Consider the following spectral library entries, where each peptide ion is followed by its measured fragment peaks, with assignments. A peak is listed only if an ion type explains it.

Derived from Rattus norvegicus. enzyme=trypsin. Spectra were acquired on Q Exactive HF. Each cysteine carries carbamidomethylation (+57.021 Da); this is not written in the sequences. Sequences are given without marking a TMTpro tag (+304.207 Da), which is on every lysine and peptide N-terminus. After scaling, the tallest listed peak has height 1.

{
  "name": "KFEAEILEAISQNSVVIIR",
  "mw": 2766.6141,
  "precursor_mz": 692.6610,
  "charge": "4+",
  "ions": [[120.0808, 0.15, "imm(F)"], [175.1191, 0.08, "y1"], [199.1806, 0.01, "internal-IL-CO"], [201.0871, 0.03, "internal-EA"], [201.1234, 0.02, "internal-IS"], [216.0980, 0.04, "internal-SQ"], [227.1754, 0.02, "internal-IL"], [243.1341, 0.05, "internal-EI"], [271.1766, 0.02, "y2-NH3"], [288.2033, 0.04, "y2"], [305.2149, 0.03, "tag ion"], [314.1710, 0.01, "internal-AEI"], [330.1414, 0.01, "internal-SQN"], [401.2871, 0.07, "y3"], [500.3559, 0.10, "y4"], [599.4250, 0.06, "y5"], [686.4565, 0.14, "y6"], [783.4734, 0.03, "y7-NH3"], [800.4991, 0.24, "y7"], [884.5856, 0.02, "b2"], [910.5491, 0.01, "y8-H2O"], [911.5327, 0.07, "y8-NH3"], [928.5574, 0.15, "y8"], [997.5804, 0.02, "y9-H2O"], [998.5637, 0.09, "y9-NH3"], [1013.6276, 0.08, "b3"], [1015.5901, 0.40, "y9"], [1084.6650, 0.11, "b4"], [1111.6488, 0.02, "y10-NH3"], [1128.6776, 0.07, "y10"], [1185.7137, 0.04, "a5"], [1199.7115, 0.04, "y11"], [1213.7076, 0.96, "b5"], [1298.7975, 0.07, "a6"], [1308.7809, 0.03, "b6-H2O"], [1326.7921, 1.00, "b6"], [1328.7520, 0.02, "y12"], [1439.8765, 0.52, "b7"], [1540.9238, 0.05, "a8"], [1568.9186, 0.68, "b8"], [1621.9460, 0.03, "b9-H2O"], [1639.9563, 0.49, "b9"], [1753.0406, 0.03, "b10"], [1840.0682, 0.01, "b11"]]
}
Certainty: 0.99

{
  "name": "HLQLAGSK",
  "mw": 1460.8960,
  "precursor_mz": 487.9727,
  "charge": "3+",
  "ions": [[110.0712, 0.22, "imm(H)"], [214.1551, 0.04, "internal-LQ-CO"], [221.6403, 0.19, "b1 2+"], [226.1634, 0.01, "y1 2+"], [242.1500, 0.10, "internal-LQ"], [305.2146, 0.18, "tag ion"], [324.7038, 0.06, "y4-H2O 2+"], [325.1930, 0.01, "y4-NH3 2+"], [414.2786, 0.19, "a1"], [442.2733, 1.00, "b1"], [451.3200, 0.32, "y1"], [462.7827, 0.01, "b6 2+"], [520.3411, 0.02, "y2-H2O"], [527.3627, 0.12, "a2"], [537.3493, 0.03, "b2-H2O"], [538.3522, 0.64, "y2"], [555.3575, 0.71, "b2"], [648.4026, 0.04, "y4-H2O"], [649.3838, 0.24, "y4-NH3"], [655.4213, 0.24, "a3"], [665.4081, 0.02, "b3-H2O"], [666.4111, 0.28, "y4"], [683.4161, 0.85, "b3"], [762.4704, 0.02, "y5-NH3"], [768.5057, 0.05, "a4"], [779.4953, 0.19, "y5"], [796.5000, 0.14, "b4"], [889.5436, 0.02, "y6-H2O"], [890.5269, 0.05, "y6-NH3"], [907.5329, 0.01, "b6-NH3"], [907.5537, 0.03, "y6"], [924.5579, 0.01, "b6"]]
}
Certainty: 0.98